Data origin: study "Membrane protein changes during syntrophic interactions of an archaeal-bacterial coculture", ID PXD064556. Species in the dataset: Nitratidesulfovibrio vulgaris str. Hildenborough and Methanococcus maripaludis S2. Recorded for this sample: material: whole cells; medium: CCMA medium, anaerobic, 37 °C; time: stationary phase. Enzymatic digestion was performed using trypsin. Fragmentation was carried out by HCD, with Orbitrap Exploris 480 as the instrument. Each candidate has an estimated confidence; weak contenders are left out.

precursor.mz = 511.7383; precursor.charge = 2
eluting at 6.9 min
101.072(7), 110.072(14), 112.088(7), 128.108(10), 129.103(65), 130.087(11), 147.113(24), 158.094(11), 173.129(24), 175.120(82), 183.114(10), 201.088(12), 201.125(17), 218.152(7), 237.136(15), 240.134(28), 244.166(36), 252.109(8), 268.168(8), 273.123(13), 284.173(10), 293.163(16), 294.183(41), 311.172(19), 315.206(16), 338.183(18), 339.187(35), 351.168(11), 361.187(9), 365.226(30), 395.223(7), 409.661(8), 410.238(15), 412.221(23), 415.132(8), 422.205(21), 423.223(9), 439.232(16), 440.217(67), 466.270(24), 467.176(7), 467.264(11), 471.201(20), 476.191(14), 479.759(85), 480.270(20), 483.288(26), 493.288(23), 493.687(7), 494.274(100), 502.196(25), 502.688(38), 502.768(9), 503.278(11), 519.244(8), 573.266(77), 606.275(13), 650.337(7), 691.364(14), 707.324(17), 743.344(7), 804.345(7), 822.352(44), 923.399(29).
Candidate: VTDTSGDEAK (90%)
Error: +5.5 ppm
Intensity explained: 19%
Cleavages seen: 7 of 9
Organism: Nitratidesulfovibrio vulgaris
Order taken from the database: G6-E8
Peak assignments: y1-H2O at 129.103; y8 at 822.352; y9 at 923.399; y1 at 147.113; a2 at 173.129; y7 at 707.324; b2 at 201.125; y6 at 606.275; y1-NH3 at 130.087; b2-H2O at 183.114; y5 at 519.244; y2 at 218.152; y8-H2O at 804.345